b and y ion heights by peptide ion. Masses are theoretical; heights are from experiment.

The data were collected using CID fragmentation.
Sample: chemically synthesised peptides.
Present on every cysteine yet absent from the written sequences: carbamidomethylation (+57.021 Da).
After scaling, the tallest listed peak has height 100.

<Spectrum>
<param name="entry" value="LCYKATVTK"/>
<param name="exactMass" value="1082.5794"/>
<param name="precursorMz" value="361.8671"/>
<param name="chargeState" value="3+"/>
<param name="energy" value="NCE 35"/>
<ions>
  <peak mz="647.409" intensity="2" ann="y(6)"/>
  <peak mz="636.317" intensity="1" ann="b(5)"/>
  <peak mz="565.280" intensity="2" ann="b(4)"/>
  <peak mz="519.314" intensity="13" ann="y(5)"/>
  <peak mz="485.755" intensity="100" ann="y(8)^2"/>
  <peak mz="469.244" intensity="3" ann="b(8)^2"/>
  <peak mz="448.277" intensity="10" ann="y(4)"/>
  <peak mz="437.185" intensity="3" ann="b(3)"/>
  <peak mz="405.740" intensity="84" ann="y(7)^2"/>
  <peak mz="347.229" intensity="11" ann="y(3)"/>
  <peak mz="324.208" intensity="5" ann="y(6)^2"/>
  <peak mz="318.662" intensity="6" ann="b(5)^2"/>
  <peak mz="283.144" intensity="4" ann="b(4)^2"/>
  <peak mz="274.122" intensity="22" ann="b(2)"/>
  <peak mz="260.160" intensity="2" ann="y(5)^2"/>
  <peak mz="248.160" intensity="5" ann="y(2)"/>
  <peak mz="224.642" intensity="1" ann="y(4)^2"/>
  <peak mz="147.113" intensity="2" ann="y(1)"/>
</ions>
</Spectrum>

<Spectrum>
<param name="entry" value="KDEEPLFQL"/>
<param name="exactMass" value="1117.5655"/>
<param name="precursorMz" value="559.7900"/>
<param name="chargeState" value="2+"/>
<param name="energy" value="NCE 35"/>
<ions>
  <peak mz="987.478" intensity="30" ann="b(8)"/>
  <peak mz="859.420" intensity="61" ann="b(7)"/>
  <peak mz="746.408" intensity="2" ann="y(6)"/>
  <peak mz="712.351" intensity="54" ann="b(6)"/>
  <peak mz="617.366" intensity="48" ann="y(5)"/>
  <peak mz="599.267" intensity="5" ann="b(5)"/>
  <peak mz="520.313" intensity="1" ann="y(4)"/>
  <peak mz="502.214" intensity="54" ann="b(4)"/>
  <peak mz="494.243" intensity="100" ann="b(8)^2"/>
  <peak mz="430.213" intensity="29" ann="b(7)^2"/>
  <peak mz="407.229" intensity="15" ann="y(3)"/>
  <peak mz="373.172" intensity="3" ann="b(3)"/>
  <peak mz="260.160" intensity="17" ann="y(2)"/>
  <peak mz="244.129" intensity="2" ann="b(2)"/>
</ions>
</Spectrum>

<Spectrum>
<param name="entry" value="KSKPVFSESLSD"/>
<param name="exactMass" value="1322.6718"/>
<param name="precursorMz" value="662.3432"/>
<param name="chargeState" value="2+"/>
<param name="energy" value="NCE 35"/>
<ions>
  <peak mz="1195.584" intensity="29" ann="y(11)"/>
  <peak mz="1190.642" intensity="1" ann="b(11)"/>
  <peak mz="1108.552" intensity="9" ann="y(10)"/>
  <peak mz="1103.609" intensity="55" ann="b(10)"/>
  <peak mz="990.525" intensity="26" ann="b(9)"/>
  <peak mz="980.457" intensity="49" ann="y(9)"/>
  <peak mz="903.493" intensity="40" ann="b(8)"/>
  <peak mz="883.404" intensity="1" ann="y(8)"/>
  <peak mz="784.336" intensity="21" ann="y(7)"/>
  <peak mz="774.451" intensity="27" ann="b(7)"/>
  <peak mz="687.419" intensity="55" ann="b(6)"/>
  <peak mz="637.268" intensity="20" ann="y(6)"/>
  <peak mz="598.296" intensity="2" ann="y(11)^2"/>
  <peak mz="595.824" intensity="100" ann="b(11)^2"/>
  <peak mz="552.308" intensity="65" ann="b(10)^2"/>
  <peak mz="550.235" intensity="5" ann="y(5)"/>
  <peak mz="540.350" intensity="48" ann="b(5)"/>
  <peak mz="495.766" intensity="14" ann="b(9)^2"/>
  <peak mz="452.250" intensity="3" ann="b(8)^2"/>
  <peak mz="441.282" intensity="3" ann="b(4)"/>
  <peak mz="421.193" intensity="9" ann="y(4)"/>
  <peak mz="387.729" intensity="2" ann="b(7)^2"/>
  <peak mz="344.229" intensity="33" ann="b(3)"/>
  <peak mz="334.161" intensity="5" ann="y(3)"/>
  <peak mz="221.077" intensity="21" ann="y(2)"/>
  <peak mz="216.134" intensity="11" ann="b(2)"/>
</ions>
</Spectrum>

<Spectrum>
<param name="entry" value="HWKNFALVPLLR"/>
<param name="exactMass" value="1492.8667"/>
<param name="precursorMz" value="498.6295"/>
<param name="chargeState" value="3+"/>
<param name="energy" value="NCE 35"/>
<ions>
  <peak mz="1042.641" intensity="1" ann="y(9)"/>
  <peak mz="996.541" intensity="14" ann="b(8)"/>
  <peak mz="897.473" intensity="8" ann="b(7)"/>
  <peak mz="784.389" intensity="24" ann="b(6)"/>
  <peak mz="781.529" intensity="10" ann="y(7)"/>
  <peak mz="713.352" intensity="8" ann="b(5)"/>
  <peak mz="710.492" intensity="73" ann="y(6)"/>
  <peak mz="678.911" intensity="18" ann="y(11)^2"/>
  <peak mz="660.385" intensity="4" ann="b(11)^2"/>
  <peak mz="603.843" intensity="3" ann="b(10)^2"/>
  <peak mz="597.408" intensity="70" ann="y(5)"/>
  <peak mz="585.872" intensity="6" ann="y(10)^2"/>
  <peak mz="566.283" intensity="7" ann="b(4)"/>
  <peak mz="547.301" intensity="3" ann="b(9)^2"/>
  <peak mz="464.803" intensity="8" ann="y(8)^2"/>
  <peak mz="452.240" intensity="8" ann="b(3)"/>
  <peak mz="449.240" intensity="100" ann="b(7)^2"/>
  <peak mz="401.287" intensity="14" ann="y(3)"/>
  <peak mz="392.698" intensity="51" ann="b(6)^2"/>
  <peak mz="357.180" intensity="8" ann="b(5)^2"/>
  <peak mz="324.146" intensity="24" ann="b(2)"/>
  <peak mz="299.208" intensity="8" ann="y(5)^2"/>
  <peak mz="288.203" intensity="11" ann="y(2)"/>
  <peak mz="283.645" intensity="1" ann="b(4)^2"/>
  <peak mz="249.674" intensity="45" ann="y(4)^2"/>
  <peak mz="175.119" intensity="21" ann="y(1)"/>
</ions>
</Spectrum>

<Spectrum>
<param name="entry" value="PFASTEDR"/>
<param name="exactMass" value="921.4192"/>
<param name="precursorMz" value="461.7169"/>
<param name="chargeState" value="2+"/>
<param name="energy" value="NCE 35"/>
<ions>
  <peak mz="825.374" intensity="15" ann="y(7)"/>
  <peak mz="748.315" intensity="5" ann="b(7)"/>
  <peak mz="678.305" intensity="100" ann="y(6)"/>
  <peak mz="633.288" intensity="4" ann="b(6)"/>
  <peak mz="607.268" intensity="29" ann="y(5)"/>
  <peak mz="520.236" intensity="8" ann="y(4)"/>
  <peak mz="504.245" intensity="1" ann="b(5)"/>
  <peak mz="419.188" intensity="4" ann="y(3)"/>
  <peak mz="413.190" intensity="3" ann="y(7)^2"/>
  <peak mz="403.198" intensity="3" ann="b(4)"/>
  <peak mz="316.166" intensity="16" ann="b(3)"/>
  <peak mz="290.146" intensity="11" ann="y(2)"/>
  <peak mz="245.128" intensity="31" ann="b(2)"/>
  <peak mz="175.119" intensity="5" ann="y(1)"/>
</ions>
</Spectrum>

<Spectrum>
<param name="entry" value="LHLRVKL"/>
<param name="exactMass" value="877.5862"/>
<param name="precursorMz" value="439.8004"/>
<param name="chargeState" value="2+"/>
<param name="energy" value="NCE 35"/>
<ions>
  <peak mz="765.509" intensity="5" ann="y(6)"/>
  <peak mz="747.499" intensity="6" ann="b(6)"/>
  <peak mz="628.450" intensity="74" ann="y(5)"/>
  <peak mz="619.404" intensity="6" ann="b(5)"/>
  <peak mz="520.335" intensity="4" ann="b(4)"/>
  <peak mz="515.366" intensity="11" ann="y(4)"/>
  <peak mz="383.258" intensity="100" ann="y(6)^2"/>
  <peak mz="374.253" intensity="99" ann="b(6)^2"/>
  <peak mz="364.234" intensity="12" ann="b(3)"/>
  <peak mz="359.265" intensity="3" ann="y(3)"/>
  <peak mz="310.206" intensity="1" ann="b(5)^2"/>
  <peak mz="260.197" intensity="4" ann="y(2)"/>
  <peak mz="251.150" intensity="55" ann="b(2)"/>
  <peak mz="132.102" intensity="2" ann="y(1)"/>
</ions>
</Spectrum>

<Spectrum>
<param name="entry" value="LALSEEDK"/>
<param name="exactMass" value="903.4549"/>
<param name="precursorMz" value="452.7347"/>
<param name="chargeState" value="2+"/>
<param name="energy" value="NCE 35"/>
<ions>
  <peak mz="791.378" intensity="11" ann="y(7)"/>
  <peak mz="758.357" intensity="2" ann="b(7)"/>
  <peak mz="720.341" intensity="100" ann="y(6)"/>
  <peak mz="643.330" intensity="2" ann="b(6)"/>
  <peak mz="607.257" intensity="26" ann="y(5)"/>
  <peak mz="520.225" intensity="5" ann="y(4)"/>
  <peak mz="391.182" intensity="1" ann="y(3)"/>
  <peak mz="385.245" intensity="2" ann="b(4)"/>
  <peak mz="360.674" intensity="11" ann="y(6)^2"/>
  <peak mz="298.213" intensity="7" ann="b(3)"/>
  <peak mz="262.140" intensity="3" ann="y(2)"/>
  <peak mz="260.616" intensity="1" ann="y(4)^2"/>
  <peak mz="185.128" intensity="40" ann="b(2)"/>
  <peak mz="147.113" intensity="1" ann="y(1)"/>
</ions>
</Spectrum>